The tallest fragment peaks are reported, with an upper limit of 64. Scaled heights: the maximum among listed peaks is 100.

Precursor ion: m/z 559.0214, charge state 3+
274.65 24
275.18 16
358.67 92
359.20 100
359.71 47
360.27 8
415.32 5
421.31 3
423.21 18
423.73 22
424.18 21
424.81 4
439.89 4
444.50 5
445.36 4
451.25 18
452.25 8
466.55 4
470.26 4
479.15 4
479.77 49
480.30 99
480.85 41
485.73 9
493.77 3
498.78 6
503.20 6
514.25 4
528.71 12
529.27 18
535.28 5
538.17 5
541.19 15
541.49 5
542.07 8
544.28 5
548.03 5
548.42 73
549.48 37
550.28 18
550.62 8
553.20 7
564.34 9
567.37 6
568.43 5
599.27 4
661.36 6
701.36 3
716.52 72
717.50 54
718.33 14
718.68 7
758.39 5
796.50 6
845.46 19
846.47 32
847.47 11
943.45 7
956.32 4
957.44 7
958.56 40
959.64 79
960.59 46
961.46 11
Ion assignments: y(1) = 451.25; y(2) = 548.42; y(2)++ = 274.65; y(4) = 716.52; y(5)++ = 415.32; b(6) = 845.46; b(6)++ = 423.73; b(7) = 958.56; b(8)++ = 528.71; b(9)++ = 564.34; b(4)++ or y(4)++ = 359.20; b(7)++ or y(7)++ = 479.77
Rank 1: [TMTpro]-VLAEAGLPAPK[TMTpro] selected as M+1 (prob. 40%); or [TMTpro]-LADILIPFLVTR (prob. 30%)
More than one peptide fits the precursor and some of the fragments.

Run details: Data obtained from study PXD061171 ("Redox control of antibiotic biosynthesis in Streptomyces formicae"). In terms of species, the sample is from Streptomyces formicae. Recorded for this sample: material: whole-cell biomass; medium: SFM agar; time: 5 days growth. The protein sample was treated with trypsin for digestion. Acquired on Orbitrap Eclipse with CID. Fragments were measured at unit resolution, so match them within 0.5 m/z.